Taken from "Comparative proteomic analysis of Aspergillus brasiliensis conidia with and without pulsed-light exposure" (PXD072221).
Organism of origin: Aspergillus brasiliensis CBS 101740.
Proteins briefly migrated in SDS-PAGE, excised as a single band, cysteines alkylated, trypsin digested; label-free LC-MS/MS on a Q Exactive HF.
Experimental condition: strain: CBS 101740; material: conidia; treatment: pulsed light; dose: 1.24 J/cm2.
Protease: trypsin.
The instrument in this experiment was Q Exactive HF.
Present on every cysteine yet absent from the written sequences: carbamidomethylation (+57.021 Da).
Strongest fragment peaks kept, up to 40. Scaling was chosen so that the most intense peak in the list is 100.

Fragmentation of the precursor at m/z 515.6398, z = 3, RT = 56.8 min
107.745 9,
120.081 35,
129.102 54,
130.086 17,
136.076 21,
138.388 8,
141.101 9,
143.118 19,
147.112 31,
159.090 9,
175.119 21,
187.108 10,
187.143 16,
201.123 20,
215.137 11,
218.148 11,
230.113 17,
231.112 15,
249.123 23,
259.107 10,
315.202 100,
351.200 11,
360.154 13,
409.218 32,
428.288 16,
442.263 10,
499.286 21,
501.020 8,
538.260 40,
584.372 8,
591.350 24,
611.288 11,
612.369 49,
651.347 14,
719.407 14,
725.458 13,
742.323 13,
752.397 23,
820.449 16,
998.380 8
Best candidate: GLKAEILTQYLPAK
Probability correct: 99%
Mods: none
Error: +0.1 ppm
Matched intensity: 61%
Backbone bonds with an ion: 9 of 13
Source protein: Mitochondrial outer membrane protein porin (ASPBRDRAFT_31085, A0A1L9UIC0)
Location: 160-173
Residues the ladder does not order: G1-E5
Ion assignments:
129.102: y1-H2O
130.086: y1-NH3
136.076: imm. Y
141.101: b3-H2O++
143.118: a2
147.112: y1
187.143: LT-CO internal
201.123: y2-NH3
215.137: LT internal
218.148: y2
230.113: TQ internal
315.202: y3
428.288: y4
442.263: LKAE internal
499.286: b5
584.372: a6
591.350: y5
612.369: b6
719.407: y6
725.458: b7
820.449: y7